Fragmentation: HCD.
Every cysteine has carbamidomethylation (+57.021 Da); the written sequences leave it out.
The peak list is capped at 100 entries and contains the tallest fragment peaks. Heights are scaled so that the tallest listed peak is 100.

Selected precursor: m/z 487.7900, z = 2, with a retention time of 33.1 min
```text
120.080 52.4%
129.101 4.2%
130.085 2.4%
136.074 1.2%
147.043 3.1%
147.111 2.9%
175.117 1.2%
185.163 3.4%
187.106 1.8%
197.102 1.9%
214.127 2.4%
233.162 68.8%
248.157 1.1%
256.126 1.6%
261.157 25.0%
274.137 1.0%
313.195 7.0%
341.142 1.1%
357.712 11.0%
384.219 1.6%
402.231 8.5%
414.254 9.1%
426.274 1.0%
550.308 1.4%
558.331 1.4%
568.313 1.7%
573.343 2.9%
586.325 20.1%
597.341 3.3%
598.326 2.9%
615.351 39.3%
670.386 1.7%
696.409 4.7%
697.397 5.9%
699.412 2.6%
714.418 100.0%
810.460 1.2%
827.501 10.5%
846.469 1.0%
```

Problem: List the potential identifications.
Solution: FLVGRPGTK
Estimated confidence: 0.99

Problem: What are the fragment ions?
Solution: 120.080 -> immonium F, 129.101 -> y1-H2O, 130.085 -> y1-NH3, 147.111 -> y1, 214.127 -> internal GR, 233.162 -> a2, 248.157 -> y2, 256.126 -> internal PGT, 261.157 -> b2, 313.195 -> internal VGR, 357.712 -> y7(2+), 384.219 -> y4-H2O, 402.231 -> y4, 414.254 -> y8(2+), 558.331 -> y5, 573.343 -> b5, 597.341 -> y6-H2O, 598.326 -> y6-NH3, 615.351 -> y6, 696.409 -> y7-H2O, 697.397 -> y7-NH3, 714.418 -> y7, 810.460 -> b8-H2O, 827.501 -> y8